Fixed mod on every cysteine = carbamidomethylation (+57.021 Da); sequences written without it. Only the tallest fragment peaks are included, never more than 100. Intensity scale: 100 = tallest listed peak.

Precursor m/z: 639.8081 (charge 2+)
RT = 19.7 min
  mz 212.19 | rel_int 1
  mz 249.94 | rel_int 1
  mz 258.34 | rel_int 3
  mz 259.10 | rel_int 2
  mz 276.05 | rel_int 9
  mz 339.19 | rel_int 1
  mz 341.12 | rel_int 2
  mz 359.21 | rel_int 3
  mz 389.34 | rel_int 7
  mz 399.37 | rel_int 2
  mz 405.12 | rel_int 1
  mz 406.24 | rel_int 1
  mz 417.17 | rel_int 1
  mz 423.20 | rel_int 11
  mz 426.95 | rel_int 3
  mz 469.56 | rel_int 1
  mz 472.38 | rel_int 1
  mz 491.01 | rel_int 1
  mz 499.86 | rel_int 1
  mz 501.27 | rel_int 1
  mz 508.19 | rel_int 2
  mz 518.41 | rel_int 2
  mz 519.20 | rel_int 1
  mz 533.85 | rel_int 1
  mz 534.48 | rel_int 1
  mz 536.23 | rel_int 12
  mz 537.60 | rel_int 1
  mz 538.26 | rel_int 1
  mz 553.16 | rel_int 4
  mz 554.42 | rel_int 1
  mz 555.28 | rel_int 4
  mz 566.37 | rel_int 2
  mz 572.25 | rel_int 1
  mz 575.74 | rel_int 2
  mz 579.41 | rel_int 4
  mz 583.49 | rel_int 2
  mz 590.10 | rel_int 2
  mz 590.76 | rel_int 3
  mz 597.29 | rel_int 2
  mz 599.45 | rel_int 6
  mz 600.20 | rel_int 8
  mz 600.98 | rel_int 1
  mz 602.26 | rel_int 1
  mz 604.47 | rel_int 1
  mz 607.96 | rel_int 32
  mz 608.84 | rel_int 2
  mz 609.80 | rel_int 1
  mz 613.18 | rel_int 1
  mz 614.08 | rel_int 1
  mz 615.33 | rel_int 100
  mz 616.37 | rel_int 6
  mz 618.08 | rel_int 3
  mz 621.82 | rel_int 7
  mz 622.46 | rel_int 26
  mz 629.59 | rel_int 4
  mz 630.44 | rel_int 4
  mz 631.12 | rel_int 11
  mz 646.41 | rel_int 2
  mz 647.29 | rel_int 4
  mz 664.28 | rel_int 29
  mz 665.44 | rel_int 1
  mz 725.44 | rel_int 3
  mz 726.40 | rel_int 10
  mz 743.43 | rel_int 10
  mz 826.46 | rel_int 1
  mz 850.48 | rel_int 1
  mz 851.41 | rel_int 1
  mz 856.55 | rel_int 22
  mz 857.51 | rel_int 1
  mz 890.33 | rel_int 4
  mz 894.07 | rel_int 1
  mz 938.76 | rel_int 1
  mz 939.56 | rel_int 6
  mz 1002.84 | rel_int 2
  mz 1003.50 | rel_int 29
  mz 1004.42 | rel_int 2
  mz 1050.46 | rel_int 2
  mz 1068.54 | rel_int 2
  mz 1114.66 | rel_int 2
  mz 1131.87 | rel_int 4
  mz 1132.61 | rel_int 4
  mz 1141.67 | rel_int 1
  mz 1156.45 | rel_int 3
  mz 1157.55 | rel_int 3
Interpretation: M[+15.9949]QM[+15.9949]LQPELEK [confident]
Molecular formula: C53H91N13O19S2 | Calculated monoisotopic mass: 1277.5996 Da | Mass error: +1.6 ppm | Intensity explained: 60% | Cleavages seen: 6 of 9 | Species: Anaerotignum neopropionicum
Fragment assignments: {"389.34": "y3 +LEK", "615.33": "y5 +PE", "743.43": "y6 +Q", "856.55": "y7 +L", "566.37": "y9^2+ +QM[+15.9949]", "423.20": "b3 +M[+15.9949]QM[+15.9949]", "536.23": "b4 +L", "664.28": "b5 +Q", "890.33": "b7 +PE", "1132.61": "b9 +LE", "597.29": "y5-H2O", "725.44": "y6-H2O", "726.40": "y6-NH3", "646.41": "b5-H2O", "647.29": "b5-NH3", "508.19": "a4", "276.05": "b2 or y2", "1003.50": "y8 or b8", "631.12": "p-H2O^2+", "616.37": "y5 M+1", "665.44": "b5 M+1", "857.51": "y7 M+1"}

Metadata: Organisms in this study: Acetobacterium wieringae and Anaerotignum neopropionicum DSM 3847. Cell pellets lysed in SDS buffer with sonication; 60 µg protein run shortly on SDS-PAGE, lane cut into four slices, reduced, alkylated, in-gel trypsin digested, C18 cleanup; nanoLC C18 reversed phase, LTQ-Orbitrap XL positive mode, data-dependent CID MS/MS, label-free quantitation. Sample conditions: strain: Acetobacterium wieringae strain JM + Anaerotignum neopropionicum DSM 3847; material: cell pellet; treatment: carbon monoxide with 20 mM acetate; medium: basal medium with 1 mM formate, 0.1 g/L yeast extract, 20 mM acetate, CO/N2/CO2 (50:30:20) headspace; time: day 15; extract: SDS lysate, in-gel trypsin digest; fraction: gel slice 3. The sample was digested using trypsin. Fragmentation technique: CID. Fragment m/z values are accurate only to about 0.5.